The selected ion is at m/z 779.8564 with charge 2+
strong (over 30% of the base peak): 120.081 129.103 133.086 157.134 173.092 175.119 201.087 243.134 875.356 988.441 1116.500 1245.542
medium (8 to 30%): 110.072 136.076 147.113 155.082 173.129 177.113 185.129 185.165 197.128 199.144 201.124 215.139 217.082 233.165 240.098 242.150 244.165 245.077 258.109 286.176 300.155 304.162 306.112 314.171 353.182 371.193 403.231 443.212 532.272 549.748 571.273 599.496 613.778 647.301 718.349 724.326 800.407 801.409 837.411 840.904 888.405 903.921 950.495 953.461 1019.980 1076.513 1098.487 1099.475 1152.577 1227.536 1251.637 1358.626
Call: AEIQ[Deamidated]QLC[Nethylmaleimide]DEVER [almost certain, 99%]
Modifications: deamidation on Q4 and N-ethylmaleimide on C7
Calculated monoisotopic mass: 1557.6981 Da
Precursor mass error: +0.1 ppm
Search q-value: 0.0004
From protein: Vinculin (Vinc, O46037)
Location: 431-442
Taxon: Drosophila melanogaster
Measured neutral mass: 1557.698 Da
What each peak is:
875.356,y6
201.087,b2
988.441,y7
1116.500,y8
1245.542,y9
175.119,y1
173.092,a2
243.134,int EI
314.171,b3
215.139,int EI-CO
371.193,int IQ[Deamidated]Q
1099.475,y8-NH3
647.301,y5
1358.626,y10
242.150,int QL
1227.536,y9-H2O
532.272,y4
304.162,y2
549.748,y8-H2O^2
403.231,y3
258.109,int Q[Deamidated]Q
443.212,b4
1098.487,y8-H2O
571.273,b5
217.082,int DE-CO
245.077,int DE
286.176,a3

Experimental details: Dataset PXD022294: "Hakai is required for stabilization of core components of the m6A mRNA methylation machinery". Species sampled: Drosophila melanogaster. The study asks how the E3 ubiquitin ligase Hakai contributes to the m6A mRNA methyltransferase complex in Drosophila S2R+ cells. Proteome analyses compared Hakai-depleted cells with lacZ dsRNA control cells using SILAC forward and reverse label swaps, and label-free proteomes were acquired for control knockdowns. Conditions of this sample: strain: S2R+; material: cells; genotype: control knockdown (lacZ dsRNA). Cleavage enzyme: trypsin. Fragmentation by HCD; spectra measured on Q Exactive Plus.